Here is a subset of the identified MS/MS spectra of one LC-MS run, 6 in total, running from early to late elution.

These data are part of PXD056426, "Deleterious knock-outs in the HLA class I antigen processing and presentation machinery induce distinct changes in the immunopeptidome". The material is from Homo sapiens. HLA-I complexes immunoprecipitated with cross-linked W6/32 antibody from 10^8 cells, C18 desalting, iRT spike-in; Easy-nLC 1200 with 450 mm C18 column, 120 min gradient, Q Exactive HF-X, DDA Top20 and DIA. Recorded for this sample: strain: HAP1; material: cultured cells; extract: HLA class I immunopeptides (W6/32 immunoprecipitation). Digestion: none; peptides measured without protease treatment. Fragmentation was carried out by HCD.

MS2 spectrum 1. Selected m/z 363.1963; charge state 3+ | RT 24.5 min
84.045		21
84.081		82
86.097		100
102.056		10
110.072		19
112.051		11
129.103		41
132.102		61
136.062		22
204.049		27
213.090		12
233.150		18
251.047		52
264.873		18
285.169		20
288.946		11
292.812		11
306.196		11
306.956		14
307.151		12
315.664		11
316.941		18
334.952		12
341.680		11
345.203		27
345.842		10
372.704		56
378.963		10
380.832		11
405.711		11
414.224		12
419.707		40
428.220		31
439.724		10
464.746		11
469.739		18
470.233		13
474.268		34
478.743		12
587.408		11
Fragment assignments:
m/z 132.102: y1 +L
m/z 233.150: y2 +T
m/z 315.664: b5 2+
m/z 428.220: b7 2+ +PQ
m/z 478.743: b8 2+ +T
m/z 307.151: b5-NH3 2+
m/z 419.707: b7-NH3 2+
m/z 469.739: b8-H2O 2+
m/z 470.233: b8-NH3 2+
m/z 84.045: imm E-H2O
m/z 84.081: imm K-NH3
m/z 86.097: imm L/I
m/z 102.056: imm E
Candidates, best first:
- KEERSPQTL	90%
Molecular formula: C45H78N14O17
Share of listed intensity explained: 46%
Bonds covered: 3 of 8
Order not fixed by the main ion series: K1-S5, P6-Q7

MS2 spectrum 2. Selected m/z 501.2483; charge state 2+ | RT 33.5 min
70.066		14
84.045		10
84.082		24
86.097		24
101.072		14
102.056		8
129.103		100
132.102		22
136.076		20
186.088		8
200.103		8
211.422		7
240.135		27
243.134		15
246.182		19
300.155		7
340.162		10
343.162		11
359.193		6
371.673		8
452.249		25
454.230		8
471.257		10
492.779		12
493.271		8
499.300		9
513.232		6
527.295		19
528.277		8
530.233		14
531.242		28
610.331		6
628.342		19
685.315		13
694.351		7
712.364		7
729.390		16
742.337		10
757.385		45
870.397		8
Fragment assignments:
m/z 132.102: y1 +L
m/z 471.257: y5
m/z 359.193: b3 +KET
m/z 531.242: b5 +GD
m/z 685.315: b7 +PG
m/z 343.162: b7 2+
m/z 742.337: b8 +G
m/z 371.673: b8 2+
m/z 870.397: b9 +Q
m/z 243.134: y2-NH3
m/z 300.155: y3-NH3
m/z 454.230: y5-NH3
m/z 240.135: b2-H2O
m/z 513.232: b5-H2O
m/z 340.162: internal PGGQ
m/z 70.066: imm P
m/z 84.045: imm E-H2O
m/z 84.082: imm K-NH3
m/z 86.097: imm L/I
m/z 101.072: imm Q
m/z 102.056: imm E
Candidates, best first:
- KETGDPGGQL	99%
Molecular formula: C41H68N12O17
Share of listed intensity explained: 44%
Bonds covered: 5 of 9
Order not fixed by the main ion series: K1-T3, G4-D5, P6-G7

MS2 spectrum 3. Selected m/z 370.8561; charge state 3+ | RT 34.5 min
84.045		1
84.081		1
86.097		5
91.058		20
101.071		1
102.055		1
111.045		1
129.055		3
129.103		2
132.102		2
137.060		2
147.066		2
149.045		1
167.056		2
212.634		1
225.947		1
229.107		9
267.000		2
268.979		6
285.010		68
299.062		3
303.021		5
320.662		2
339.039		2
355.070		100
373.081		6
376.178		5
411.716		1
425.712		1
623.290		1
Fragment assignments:
m/z 132.102: y1 +I
m/z 623.290: b5
m/z 376.178: b6 2+ +Q
m/z 425.712: b7 2+ +V
m/z 84.045: imm E-H2O
m/z 86.097: imm L/I
m/z 101.071: imm Q
m/z 102.055: imm E
Candidates, best first:
- AEERHQVEI	90%
Molecular formula: C46H75N15O17
Share of listed intensity explained: 7%
Bonds covered: 4 of 8
Order not fixed by the main ion series: A1-H5

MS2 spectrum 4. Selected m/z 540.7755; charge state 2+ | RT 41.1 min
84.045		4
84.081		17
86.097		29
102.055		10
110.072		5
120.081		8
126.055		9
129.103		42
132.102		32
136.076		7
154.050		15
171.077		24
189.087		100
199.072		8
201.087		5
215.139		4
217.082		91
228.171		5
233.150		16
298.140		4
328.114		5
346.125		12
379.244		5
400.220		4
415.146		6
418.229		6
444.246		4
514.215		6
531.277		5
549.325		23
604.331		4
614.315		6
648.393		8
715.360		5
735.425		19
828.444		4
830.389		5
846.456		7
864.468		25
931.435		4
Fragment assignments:
m/z 132.102: y1 +L
m/z 233.150: y2 +T
m/z 549.325: y5 +KST
m/z 648.393: y6 +V
m/z 735.425: y7 +S
m/z 864.468: y8 +E
m/z 217.082: b2 +SE
m/z 346.125: b3 +E
m/z 215.139: y2-H2O
m/z 846.456: y8-H2O
m/z 199.072: b2-H2O
m/z 328.114: b3-H2O
m/z 415.146: b4-H2O
m/z 514.215: b5-H2O
m/z 830.389: b8-H2O
m/z 931.435: b9-H2O
m/z 189.087: a2
m/z 228.171: internal VK
m/z 418.229: internal KSTT
m/z 444.246: internal ESVK
m/z 84.045: imm E-H2O
m/z 84.081: imm K-NH3
m/z 86.097: imm L/I
m/z 102.055: imm E
Candidates, best first:
- SEESVKSTTL	99%
Molecular formula: C44H77N11O20
Share of listed intensity explained: 75%
Bonds covered: 6 of 9
Order not fixed by the main ion series: S1-E2, K6-T8

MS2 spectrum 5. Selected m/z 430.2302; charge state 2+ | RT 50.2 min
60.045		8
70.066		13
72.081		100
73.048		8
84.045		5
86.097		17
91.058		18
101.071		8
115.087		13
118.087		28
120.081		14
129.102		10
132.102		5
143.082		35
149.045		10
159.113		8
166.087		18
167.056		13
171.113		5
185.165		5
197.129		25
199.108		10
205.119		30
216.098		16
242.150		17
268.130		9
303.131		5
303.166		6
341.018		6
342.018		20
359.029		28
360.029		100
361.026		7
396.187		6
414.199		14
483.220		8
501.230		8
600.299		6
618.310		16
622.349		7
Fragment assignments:
m/z 118.087: y1 +V
m/z 205.119: y2 +S
m/z 618.310: y6
m/z 143.082: b2 +AA
m/z 242.150: b3 +V
m/z 600.299: y6-H2O
m/z 115.087: a2
m/z 303.131: internal SQS
m/z 414.199: internal PTSQ
m/z 501.230: internal PTSQS
m/z 60.045: imm S
m/z 70.066: imm P
m/z 72.081: imm V
m/z 84.045: imm Q-NH3
m/z 101.071: imm Q
Candidates, best first:
- AAVPTSQSV	95%
Molecular formula: C36H62N10O14
Share of listed intensity explained: 45%
Bonds covered: 4 of 8
Order not fixed by the main ion series: P4-Q7

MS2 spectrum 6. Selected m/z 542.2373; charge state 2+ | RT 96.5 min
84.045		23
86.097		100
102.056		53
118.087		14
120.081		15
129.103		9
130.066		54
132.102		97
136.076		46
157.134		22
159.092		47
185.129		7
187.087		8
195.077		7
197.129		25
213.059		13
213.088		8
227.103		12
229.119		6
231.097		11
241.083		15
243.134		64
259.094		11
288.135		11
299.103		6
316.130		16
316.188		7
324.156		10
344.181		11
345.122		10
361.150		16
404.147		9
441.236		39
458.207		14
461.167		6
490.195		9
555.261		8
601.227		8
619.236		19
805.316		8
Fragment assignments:
m/z 132.102: y1 +L
m/z 259.094: b2 +EE
m/z 243.134: y2-H2O
m/z 241.083: b2-H2O
m/z 404.147: b3-H2O
m/z 461.167: b4-H2O
m/z 619.236: b6-H2O
m/z 805.316: b7-H2O
m/z 102.056: a1
m/z 231.097: a2
m/z 288.135: internal TW
m/z 316.130: internal WE
m/z 84.045: imm E-H2O
m/z 86.097: imm L/I
m/z 136.076: imm Y
m/z 159.092: imm W
Candidates, best first:
- EEYGGTWEL	90%
Molecular formula: C49H66N10O18
Share of listed intensity explained: 61%
Bonds covered: 2 of 8
Order not fixed by the main ion series: Y3-E8